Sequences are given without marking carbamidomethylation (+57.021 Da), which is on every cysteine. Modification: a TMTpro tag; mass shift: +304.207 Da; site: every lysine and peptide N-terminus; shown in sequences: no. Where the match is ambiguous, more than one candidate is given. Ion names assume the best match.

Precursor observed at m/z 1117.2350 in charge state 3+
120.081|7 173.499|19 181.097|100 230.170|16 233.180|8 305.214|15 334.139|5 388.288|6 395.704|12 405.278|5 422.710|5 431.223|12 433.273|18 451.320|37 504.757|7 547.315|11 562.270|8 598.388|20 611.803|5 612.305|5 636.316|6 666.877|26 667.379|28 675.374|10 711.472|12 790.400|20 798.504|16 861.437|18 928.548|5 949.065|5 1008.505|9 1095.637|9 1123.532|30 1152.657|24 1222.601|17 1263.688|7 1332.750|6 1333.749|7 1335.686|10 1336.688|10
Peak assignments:
m/z 120.08: immonium F
m/z 305.21: tag ion
m/z 334.14: int DAF
m/z 405.28: a1
m/z 433.27: b1
m/z 451.32: y1
m/z 547.32: b2
m/z 598.39: y2
m/z 675.37: b3
m/z 711.47: y3
m/z 790.40: b4
m/z 798.50: y4
m/z 861.44: b5
m/z 1008.51: b6
m/z 1095.64: y7
m/z 1123.53: b7
m/z 1152.66: y8
m/z 1222.60: b8
m/z 1332.75: y10-CH4SO
m/z 1333.75: y10-CH4SO iso1
m/z 1335.69: b9
m/z 1336.69: b9 iso1
Likeliest peptide: QNQDAFDVIITDSSDPM[Oxidation]GPAESLFK 0.90
PTMs: oxidation on M17
Formula: C134[13C]14H231N31[15N]4O50S
Monoisotopic mass: 3348.6681 Da
Precursor mass error: +4.5 ppm
Intensity explained: 53%
Observed mass: 3348.683 Da
Order taken from the database: I10-M17, P19-E21

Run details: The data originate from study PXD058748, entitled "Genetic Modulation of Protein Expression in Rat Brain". Source organism: Rattus norvegicus. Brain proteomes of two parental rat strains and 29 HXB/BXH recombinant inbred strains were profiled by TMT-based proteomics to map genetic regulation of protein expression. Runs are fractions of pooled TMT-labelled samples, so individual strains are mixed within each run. Conditions of this sample: material: whole brain. Peptides were produced with trypsin as the protease. Instrument used: Orbitrap Fusion. Fragmentation used: HCD.